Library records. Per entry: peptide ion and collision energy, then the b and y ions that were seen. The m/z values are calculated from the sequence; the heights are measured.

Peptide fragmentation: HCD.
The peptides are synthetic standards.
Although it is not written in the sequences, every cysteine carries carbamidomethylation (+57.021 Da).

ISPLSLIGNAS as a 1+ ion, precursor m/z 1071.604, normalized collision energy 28
177.087   1% [y(2)]
201.123   4% [b(2)]
291.130   2% [y(3)]
298.176   24% [b(3)]
348.151   3% [y(4)]
411.260   42% [b(4)]
461.235   20% [y(5)]
498.292   33% [b(5)]
574.320   12% [y(6)]
611.376   100% [b(6)]
724.460   48% [b(7)]
781.482   14% [b(8)]
871.488   50% [y(9)]
895.525   13% [b(9)]
958.520   2% [y(10)]
966.562   35% [b(10)]

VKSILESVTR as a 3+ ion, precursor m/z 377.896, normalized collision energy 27
138.587   1% [y(2)^2+]
175.119   14% [y(1)]
188.121   3% [y(3)^2+]
228.171   6% [b(2)]
231.637   4% [y(4)^2+]
271.189   1% [b(5)^2+]
276.167   51% [y(2)]
315.203   4% [b(3)]
335.710   1% [b(6)^2+]
352.701   1% [y(6)^2+]
375.235   27% [y(3)]
379.226   1% [b(7)^2+]
428.287   16% [b(4)]
462.267   100% [y(4)]
516.806   8% [y(9)^2+]
541.371   9% [b(5)]
591.310   46% [y(5)]
670.413   2% [b(6)]
704.394   4% [y(6)]
757.445   2% [b(7)]
817.478   1% [y(7)]
904.510   2% [y(8)]

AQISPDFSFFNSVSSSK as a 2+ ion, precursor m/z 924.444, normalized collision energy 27
147.113   2% [y(1)]
200.103   82% [b(2)]
234.145   3% [y(2)]
313.187   25% [b(3)]
321.177   3% [y(3)]
400.219   20% [b(4)]
408.209   12% [y(4)]
507.277   3% [y(5)]
594.309   5% [y(6)]
708.352   10% [y(7)]
724.838   41% [y(13)^2+]
759.367   4% [b(7)]
768.354   20% [y(14)^2+]
824.896   3% [y(15)^2+]
855.421   15% [y(8)]
1002.489   13% [y(9)]
1089.521   22% [y(10)]
1236.589   13% [y(11)]
1351.616   8% [y(12)]
1448.669   100% [y(13)]
1535.701   44% [y(14)]
1648.785   16% [y(15)]

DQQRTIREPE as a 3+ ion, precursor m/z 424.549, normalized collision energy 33
148.060   5% [y(1)]
244.093   10% [b(2)]
245.113   21% [y(2)]
264.630   2% [b(4)^2+]
315.154   1% [b(5)^2+]
322.174   1% [y(5)^2+]
372.151   1% [b(3)]
374.156   1% [y(3)]
449.746   7% [b(7)^2+]
450.749   21% [y(7)^2+]
514.268   13% [b(8)^2+]
514.778   100% [y(8)^2+]
528.253   2% [b(4)]
530.257   20% [y(4)]
562.794   3% [b(9)^2+]
578.807   12% [y(9)^2+]
629.300   2% [b(5)]
643.341   6% [y(5)]
742.384   1% [b(6)]
744.389   7% [y(6)]